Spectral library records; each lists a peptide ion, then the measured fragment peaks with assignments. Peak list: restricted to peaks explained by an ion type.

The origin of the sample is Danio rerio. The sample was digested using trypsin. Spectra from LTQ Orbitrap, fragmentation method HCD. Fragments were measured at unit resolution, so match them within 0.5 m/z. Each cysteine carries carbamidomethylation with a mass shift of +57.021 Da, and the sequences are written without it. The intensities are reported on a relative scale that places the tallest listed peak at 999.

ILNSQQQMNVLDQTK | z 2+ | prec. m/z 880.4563
[
129.1	288 [y1-H2O]
199.1	999 [a2]
227.1	260 [b2]
248.1	681 [y2]
341.2	586 [b3]
411.2	390 [b4-NH3]
473.2	424 [y4-H2O]
491.3	416 [y4]
604.3	268 [y5]
703.3	410 [y6]
799.4	224 [y7-H2O]
817.5	378 [y7]
931.5	235 [y8-NH3]
948.5	475 [y8]
949.6	236 [y8 iso1]
1076.6	355 [y9]
1204.6	239 [y10]
]
Confidence in the match: 0.99